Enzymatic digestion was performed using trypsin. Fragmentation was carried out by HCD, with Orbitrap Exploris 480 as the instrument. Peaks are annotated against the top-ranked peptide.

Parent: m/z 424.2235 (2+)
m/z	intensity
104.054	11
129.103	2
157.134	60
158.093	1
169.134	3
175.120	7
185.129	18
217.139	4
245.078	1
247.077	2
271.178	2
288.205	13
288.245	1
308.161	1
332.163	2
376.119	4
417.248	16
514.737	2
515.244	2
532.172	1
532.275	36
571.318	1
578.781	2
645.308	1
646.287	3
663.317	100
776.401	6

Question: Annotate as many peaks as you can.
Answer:
104.054 imm. M
157.134 a2
158.093 y1-NH3
175.120 y1
185.129 b2
245.078 internal-DE
247.077 internal-MD
271.178 y2-NH3
288.205 y2
332.163 y5++
376.119 internal-MDE
417.248 y3
515.244 y4-NH3
532.275 y4
645.308 y5-H2O
646.287 y5-NH3
663.317 y5
776.401 y6

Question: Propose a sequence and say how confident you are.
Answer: ALMDELR
Match probability: 99%

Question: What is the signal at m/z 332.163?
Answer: m/z 332.163 is due to y5++, that is, the last 5 residues (MDELR), charge 2+.

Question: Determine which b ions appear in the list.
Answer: b2.

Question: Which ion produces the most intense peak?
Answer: Assignment for m/z 663.317: y5, i.e. the last 5 residues (MDELR), charge 1+.

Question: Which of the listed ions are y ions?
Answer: y1, y2, y3, y4, y5 and y6.